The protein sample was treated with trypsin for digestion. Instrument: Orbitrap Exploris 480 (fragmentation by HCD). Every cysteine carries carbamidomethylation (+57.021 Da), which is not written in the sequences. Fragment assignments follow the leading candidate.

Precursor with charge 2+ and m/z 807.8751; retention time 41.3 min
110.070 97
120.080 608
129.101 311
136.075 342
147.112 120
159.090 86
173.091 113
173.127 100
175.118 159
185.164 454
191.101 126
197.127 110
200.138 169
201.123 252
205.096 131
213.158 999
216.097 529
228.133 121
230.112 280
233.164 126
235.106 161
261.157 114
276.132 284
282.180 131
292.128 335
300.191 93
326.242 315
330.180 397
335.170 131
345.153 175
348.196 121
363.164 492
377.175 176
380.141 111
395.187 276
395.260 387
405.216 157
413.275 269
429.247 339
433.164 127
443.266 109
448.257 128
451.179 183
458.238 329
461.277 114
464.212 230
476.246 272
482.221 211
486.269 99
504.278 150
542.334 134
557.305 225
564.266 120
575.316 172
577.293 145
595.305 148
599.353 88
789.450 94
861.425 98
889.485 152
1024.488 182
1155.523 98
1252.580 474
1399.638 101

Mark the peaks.
y1+ at 175.118; y4+ at 504.278; y7+ at 861.425; y8+ at 1024.488; y9+ at 1155.523; y10+ at 1252.580; y11+ at 1399.638; b2+ at 216.097; b3+ at 363.164; y4-H2O+ at 486.269; b3-H2O+ at 345.153; a3+ at 335.170; F immonium at 120.080; Y immonium at 136.075

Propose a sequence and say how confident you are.
SQFPMYEVESIER (firm)

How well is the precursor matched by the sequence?
m/z (calc) = 807.8771; error = -2.4 ppm.

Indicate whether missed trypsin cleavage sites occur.
None.